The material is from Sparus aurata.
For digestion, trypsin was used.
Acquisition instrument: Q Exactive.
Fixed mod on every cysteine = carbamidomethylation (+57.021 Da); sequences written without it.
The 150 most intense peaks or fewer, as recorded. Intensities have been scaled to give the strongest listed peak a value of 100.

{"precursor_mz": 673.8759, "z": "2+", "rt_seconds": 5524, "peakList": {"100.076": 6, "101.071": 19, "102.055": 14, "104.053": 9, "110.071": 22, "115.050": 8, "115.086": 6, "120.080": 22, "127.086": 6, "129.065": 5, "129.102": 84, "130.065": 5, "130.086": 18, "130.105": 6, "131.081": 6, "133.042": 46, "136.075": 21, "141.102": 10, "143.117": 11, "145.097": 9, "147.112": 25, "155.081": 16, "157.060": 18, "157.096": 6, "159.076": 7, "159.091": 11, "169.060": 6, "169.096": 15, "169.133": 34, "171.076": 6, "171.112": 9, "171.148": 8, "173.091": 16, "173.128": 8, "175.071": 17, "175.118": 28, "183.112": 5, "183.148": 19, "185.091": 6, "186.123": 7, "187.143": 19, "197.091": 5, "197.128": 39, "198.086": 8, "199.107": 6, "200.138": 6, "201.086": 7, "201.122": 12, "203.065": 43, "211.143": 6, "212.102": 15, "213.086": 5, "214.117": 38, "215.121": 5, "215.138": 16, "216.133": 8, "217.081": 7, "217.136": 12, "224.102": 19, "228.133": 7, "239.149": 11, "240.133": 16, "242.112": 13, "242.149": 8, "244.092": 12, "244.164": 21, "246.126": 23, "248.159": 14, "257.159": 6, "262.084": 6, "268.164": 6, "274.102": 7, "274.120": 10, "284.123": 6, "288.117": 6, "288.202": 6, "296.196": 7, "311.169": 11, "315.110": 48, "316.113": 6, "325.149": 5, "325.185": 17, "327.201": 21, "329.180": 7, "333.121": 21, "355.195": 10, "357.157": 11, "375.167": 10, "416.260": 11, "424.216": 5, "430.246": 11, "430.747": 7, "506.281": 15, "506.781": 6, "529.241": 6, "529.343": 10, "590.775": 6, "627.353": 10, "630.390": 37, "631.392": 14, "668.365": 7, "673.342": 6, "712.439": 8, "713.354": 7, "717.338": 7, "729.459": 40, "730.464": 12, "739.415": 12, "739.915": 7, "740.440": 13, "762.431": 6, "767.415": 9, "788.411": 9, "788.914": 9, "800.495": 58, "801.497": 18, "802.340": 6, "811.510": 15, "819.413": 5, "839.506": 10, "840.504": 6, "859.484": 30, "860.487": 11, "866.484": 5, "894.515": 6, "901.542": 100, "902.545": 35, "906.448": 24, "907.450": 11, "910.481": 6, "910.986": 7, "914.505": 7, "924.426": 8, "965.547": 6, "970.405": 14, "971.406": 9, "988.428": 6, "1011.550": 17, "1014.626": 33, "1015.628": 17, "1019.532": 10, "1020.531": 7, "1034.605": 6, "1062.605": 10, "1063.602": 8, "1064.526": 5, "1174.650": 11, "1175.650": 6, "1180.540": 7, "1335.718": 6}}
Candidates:
- ATCLTAVTLQIR - 0.99
Modified residues: only the fixed ones
Calculated monoisotopic mass: 1345.7388 Da
Source protein: VWFD domain-containing protein (A0A671WR40)
Location: 386-397
Species: Sparus aurata
Residues the ladder does not order: A1-T2
Peak identities: 901.542 (y8), 800.495 (y7), 315.110 (b3-H2O), 133.042 (C(cam) immonium), 729.459 (y6), 630.390 (y5), 902.545 (y8 M+1), 1014.626 (y9), 175.118 (y1), 333.121 (b3), 101.071 (Q immonium), 801.497 (y7 M+1), 1015.628 (y9 M+1), 173.091 (b2), 155.081 (b2-H2O), 631.392 (y5 M+1), 730.464 (y6 M+1), 416.260 (y3), 357.157 (internal-TCL-H2O), 1174.650 (y10), 529.343 (y4), 375.167 (internal-TCL), 145.097 (a2), 712.439 (y6-NH3), 529.241 (b5-H2O), 288.202 (y2), 316.113 (b3-H2O M+1), 1175.650 (y10 M+1)
Likely interfering peptide: RVLSGGGLVPIGGSEDTGGYK [z=3] - 147.112 (y1), 424.216 (y4), 627.353 (b7), 740.440 (b8), 839.506 (b9), 970.405 (y10), 1180.540 (y12)